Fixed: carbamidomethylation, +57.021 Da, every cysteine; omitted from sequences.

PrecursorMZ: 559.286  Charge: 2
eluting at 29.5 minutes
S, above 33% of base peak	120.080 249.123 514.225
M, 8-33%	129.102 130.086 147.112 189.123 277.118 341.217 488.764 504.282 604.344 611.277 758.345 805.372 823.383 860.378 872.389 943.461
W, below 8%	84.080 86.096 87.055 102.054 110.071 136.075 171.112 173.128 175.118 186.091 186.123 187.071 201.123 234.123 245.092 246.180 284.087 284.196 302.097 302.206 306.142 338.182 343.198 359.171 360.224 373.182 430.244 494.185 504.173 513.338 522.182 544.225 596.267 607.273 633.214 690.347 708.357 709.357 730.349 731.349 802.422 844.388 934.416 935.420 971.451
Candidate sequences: {"(+26.02)-DRTDPFNVK": "55%"}
Neutral mass: 1116.557 Da
Annotation:
* 84.080 = Imm-K-NH3
* 87.055 = Imm-N
* 120.080 = Imm-F
* 129.102 = y1-H2O+
* 130.086 = y1-NH3+
* 147.112 = y1+
* 246.180 = y2+
* 306.142 = b5++
* 343.198 = y3-NH3+
* 359.171 = internal PFN
* 360.224 = y3+
* 373.182 = internal RTD
* 488.764 = y8++
* 514.225 = b4+
* 604.344 = y5+
* 611.277 = b5+
* 730.349 = a6+
* 758.345 = b6+
* 844.388 = a7+
* 872.389 = b7+
* 943.461 = a8+
* 971.451 = b8+

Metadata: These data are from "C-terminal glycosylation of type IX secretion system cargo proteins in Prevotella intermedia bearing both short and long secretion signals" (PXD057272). The sample was obtained from Prevotella intermedia ATCC 25611 = DSM 20706. Protein cleavage by trypsin. Recorded on Orbitrap Fusion Lumos.